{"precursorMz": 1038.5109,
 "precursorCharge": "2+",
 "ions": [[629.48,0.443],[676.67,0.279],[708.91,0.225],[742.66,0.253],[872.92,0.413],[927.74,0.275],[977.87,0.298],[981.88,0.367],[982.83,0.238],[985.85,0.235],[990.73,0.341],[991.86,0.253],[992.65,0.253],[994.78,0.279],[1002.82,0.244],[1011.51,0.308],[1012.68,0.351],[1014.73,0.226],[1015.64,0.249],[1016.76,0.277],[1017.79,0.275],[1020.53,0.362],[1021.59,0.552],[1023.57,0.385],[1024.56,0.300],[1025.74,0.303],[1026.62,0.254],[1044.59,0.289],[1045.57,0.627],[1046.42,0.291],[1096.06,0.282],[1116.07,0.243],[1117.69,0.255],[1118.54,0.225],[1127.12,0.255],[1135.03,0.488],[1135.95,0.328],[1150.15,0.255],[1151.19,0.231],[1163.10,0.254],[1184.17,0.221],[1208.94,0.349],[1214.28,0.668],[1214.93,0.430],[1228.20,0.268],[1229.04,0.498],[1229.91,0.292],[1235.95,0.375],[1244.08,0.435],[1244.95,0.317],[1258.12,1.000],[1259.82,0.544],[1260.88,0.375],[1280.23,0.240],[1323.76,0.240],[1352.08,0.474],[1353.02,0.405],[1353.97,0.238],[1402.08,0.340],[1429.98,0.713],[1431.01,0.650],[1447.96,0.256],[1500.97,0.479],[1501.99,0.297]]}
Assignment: YLDALAGLW(+31.99)NNALGGNEPR (prob. 40%)
Marked peaks:
* 629.48 = y6
* 676.67 = a7
* 742.66 = y7
* 927.74 = y9
* 1259.82 = y11
* 1260.88 = y11 isotope
* 1429.98 = y13
* 1431.01 = y13 isotope
* 1447.96 = b13
* 1500.97 = y14
* 1501.99 = y14 isotope

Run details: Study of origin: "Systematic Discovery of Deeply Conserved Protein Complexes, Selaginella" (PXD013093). The sample was sourced from Selaginella moellendorffii. Sample details: run type: fraction series; material: green tissue; extract: native protein extract, size exclusion chromatography; fraction: SEC fraction 26. Proteolysis: trypsin. The experiment used Orbitrap Fusion Lumos as its mass spectrometer. Fragments were measured at unit resolution, so match them within 0.5 m/z.